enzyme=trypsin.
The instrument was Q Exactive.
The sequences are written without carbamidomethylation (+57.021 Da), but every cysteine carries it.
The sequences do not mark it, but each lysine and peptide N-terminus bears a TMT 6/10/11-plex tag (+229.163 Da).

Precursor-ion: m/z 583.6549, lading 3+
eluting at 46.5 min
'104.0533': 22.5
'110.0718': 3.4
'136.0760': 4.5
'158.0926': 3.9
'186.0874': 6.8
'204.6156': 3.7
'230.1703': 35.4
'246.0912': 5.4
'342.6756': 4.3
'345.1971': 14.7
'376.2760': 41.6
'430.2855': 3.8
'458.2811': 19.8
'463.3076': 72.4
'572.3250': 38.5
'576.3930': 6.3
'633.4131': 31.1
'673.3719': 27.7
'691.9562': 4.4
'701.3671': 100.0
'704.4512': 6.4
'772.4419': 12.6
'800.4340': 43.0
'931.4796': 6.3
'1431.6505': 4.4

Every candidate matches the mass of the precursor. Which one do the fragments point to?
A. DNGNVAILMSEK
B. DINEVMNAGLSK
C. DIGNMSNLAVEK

B fits best. Count of matched b and y ions: 2 for A, 11 for B and 3 for C.

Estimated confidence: 99%
Ions assigned: {"104.05": "Imm-M", "158.09": "NA-CO internal", "186.09": "NA internal", "230.17": "whole tag", "246.09": "MN internal", "345.20": "b1", "376.28": "y1", "430.29": "a2", "458.28": "b2", "463.31": "y2", "572.33": "b3", "576.39": "y3", "633.41": "y4", "673.37": "a4", "701.37": "b4", "704.45": "y5", "772.44": "a5", "800.43": "b5", "931.48": "b6"}